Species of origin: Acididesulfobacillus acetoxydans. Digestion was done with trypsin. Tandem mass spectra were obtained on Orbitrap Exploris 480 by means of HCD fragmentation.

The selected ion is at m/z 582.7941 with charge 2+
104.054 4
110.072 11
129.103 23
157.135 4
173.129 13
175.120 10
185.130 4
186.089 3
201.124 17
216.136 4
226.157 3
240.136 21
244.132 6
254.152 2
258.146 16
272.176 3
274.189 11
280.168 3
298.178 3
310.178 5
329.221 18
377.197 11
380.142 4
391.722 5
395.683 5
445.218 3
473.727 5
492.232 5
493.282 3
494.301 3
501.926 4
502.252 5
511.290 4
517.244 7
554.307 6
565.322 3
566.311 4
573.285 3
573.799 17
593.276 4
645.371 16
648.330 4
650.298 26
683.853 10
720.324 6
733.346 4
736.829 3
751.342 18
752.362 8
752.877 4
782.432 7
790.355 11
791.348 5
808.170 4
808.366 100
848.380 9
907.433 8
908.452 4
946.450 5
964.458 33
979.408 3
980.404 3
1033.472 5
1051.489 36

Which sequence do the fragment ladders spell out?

The precursor has m/z 582.7941 and charge 2+, which gives a neutral mass of 1163.574 Da.

y fragments, read from the C-terminus, starting with one water and one proton (19.018):
y1 175.120: +156.102 = R
y3 377.197: +202.077 = a gap that may be A + M, or C + V, or D + S, or T + T (this step gives no order)
y5 593.276: +216.079 = a gap that may be C + L/I, or D + T, or E + S (this step gives no order)
y6 650.298: +57.022 = G
y7 751.342: +101.044 = T
y8 808.366: +57.024 = G
y9 907.433: +99.067 = V
y10 964.458: +57.025 = G
y11 1051.489: +87.031 = S
From the end of the y ladder to the whole peptide (MH+): 113.09 = L/I

b ladder as read from the N-terminus, with a proton (1.007) as the base:
b2 201.124: +200.117 = a gap that may be L/I + S, or T + V (this step gives no order)
b3 258.146: +57.022 = G

The steps fix LSGVGTG(216.079 Da)(202.077 Da)R, where a mass stands for residues that they leave open. Any L could be I.

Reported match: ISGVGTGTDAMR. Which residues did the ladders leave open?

Gap 216.079 -> TD (216.075)
Gap 202.077 -> AM (202.078)
Whole peptide: calculated 1163.560 Da, measured 1163.574.

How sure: 99%
Ion assignments: M immonium = 104.054, a2 = 173.129, y1 = 175.120, b2 = 201.124, b3-H2O = 240.136, SGV internal = 244.132, b3 = 258.146, y3 = 377.197, y8-H2O^2 = 395.683, y9-H2O^2 = 445.218, y10-H2O^2 = 473.727, y11-H2O^2 = 517.244, y5 = 593.276, y6 = 650.298, y7 = 751.342, y8-H2O = 790.355, y8 = 808.366, y9 = 907.433, y10-H2O = 946.450, y10 = 964.458, y11-H2O = 1033.472, y11 = 1051.489